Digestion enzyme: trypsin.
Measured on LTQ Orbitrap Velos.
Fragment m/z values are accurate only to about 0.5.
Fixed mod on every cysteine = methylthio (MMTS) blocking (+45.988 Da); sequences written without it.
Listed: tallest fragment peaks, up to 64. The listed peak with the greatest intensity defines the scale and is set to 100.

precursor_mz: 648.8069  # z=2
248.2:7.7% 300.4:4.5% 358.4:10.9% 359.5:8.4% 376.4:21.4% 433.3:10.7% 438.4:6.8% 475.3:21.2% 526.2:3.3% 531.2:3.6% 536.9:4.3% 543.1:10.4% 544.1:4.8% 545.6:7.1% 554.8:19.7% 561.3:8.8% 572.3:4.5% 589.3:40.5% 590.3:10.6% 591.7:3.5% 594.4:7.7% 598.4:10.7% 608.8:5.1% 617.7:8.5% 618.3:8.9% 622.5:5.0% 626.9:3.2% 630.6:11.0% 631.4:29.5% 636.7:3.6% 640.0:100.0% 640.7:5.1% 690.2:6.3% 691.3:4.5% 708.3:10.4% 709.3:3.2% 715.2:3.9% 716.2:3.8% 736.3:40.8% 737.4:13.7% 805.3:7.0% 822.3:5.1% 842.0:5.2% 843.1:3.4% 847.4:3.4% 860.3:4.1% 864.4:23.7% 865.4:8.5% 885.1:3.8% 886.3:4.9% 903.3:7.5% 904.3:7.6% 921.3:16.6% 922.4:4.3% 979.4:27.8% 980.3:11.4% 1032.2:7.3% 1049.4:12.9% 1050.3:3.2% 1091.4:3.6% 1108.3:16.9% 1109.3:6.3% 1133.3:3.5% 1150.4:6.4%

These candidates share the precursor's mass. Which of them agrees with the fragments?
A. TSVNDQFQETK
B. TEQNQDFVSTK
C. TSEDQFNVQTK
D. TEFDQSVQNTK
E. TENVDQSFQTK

C, i.e. TSEDQFNVQTK.

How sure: 99%
Matched peaks:
  248.2 y2
  376.4 y3
  433.3 b4
  475.3 y4
  543.1 b5-H2O
  554.8 y9^2+
  561.3 b5
  572.3 y5-NH3
  589.3 y5
  590.3 y5 13C
  598.4 y10^2+
  640.0 precursor-H2O^2+
  690.2 b6-H2O
  708.3 b6
  709.3 b6 13C
  736.3 y6
  737.4 y6 13C
  805.3 b7-NH3
  822.3 b7
  847.4 y7-NH3
  864.4 y7
  865.4 y7 13C
  903.3 b8-H2O
  904.3 b8-NH3
  921.3 b8
  922.4 b8 13C
  979.4 y8
  980.3 y8 13C
  1049.4 b9
  1050.3 b9 13C
  1091.4 y9-NH3
  1108.3 y9
  1109.3 y9 13C
  1133.3 b10-NH3
  1150.4 b10